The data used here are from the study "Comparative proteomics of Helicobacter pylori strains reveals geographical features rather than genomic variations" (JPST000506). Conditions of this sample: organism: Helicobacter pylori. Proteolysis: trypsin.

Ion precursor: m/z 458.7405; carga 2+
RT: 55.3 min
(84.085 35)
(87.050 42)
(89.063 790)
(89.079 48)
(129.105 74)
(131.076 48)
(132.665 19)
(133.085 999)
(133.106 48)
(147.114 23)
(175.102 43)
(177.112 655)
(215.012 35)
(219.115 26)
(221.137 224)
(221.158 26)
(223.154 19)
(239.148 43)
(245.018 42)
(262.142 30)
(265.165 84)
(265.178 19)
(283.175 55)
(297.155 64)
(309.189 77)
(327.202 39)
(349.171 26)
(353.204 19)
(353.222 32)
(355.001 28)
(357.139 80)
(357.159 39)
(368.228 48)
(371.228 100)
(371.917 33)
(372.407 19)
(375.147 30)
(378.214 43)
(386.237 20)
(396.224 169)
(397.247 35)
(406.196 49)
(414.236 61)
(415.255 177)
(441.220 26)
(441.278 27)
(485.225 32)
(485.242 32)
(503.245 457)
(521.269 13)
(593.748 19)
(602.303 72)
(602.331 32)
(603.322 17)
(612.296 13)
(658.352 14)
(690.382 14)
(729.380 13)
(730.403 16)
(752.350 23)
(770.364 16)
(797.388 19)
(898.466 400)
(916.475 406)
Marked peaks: 147.114 [y(1) +K], 262.142 [y(2) +D], 349.171 [y(3) +S], 406.196 [y(4) +G], 503.245 [y(5) +P], 602.303 [y(6) +V], 730.403 [y(7) +K], 414.236 [b(4)], 770.364 [b(8)], 485.242 [y(5)-18], 297.155 [b(3)-18], 396.224 [b(4)-18], 752.350 [b(8)-18], 386.237 [a(4)], 916.475 [precursor]
Candidates:
1. EGKVPGSDK	high
Monoisotopic mass: 915.4662 Da | Cleavages seen: 7 of 8 | Source protein: DNA-binding protein HU (hup, O25506) | Species: Helicobacter pylori | Residues the ladder does not order: E1-G2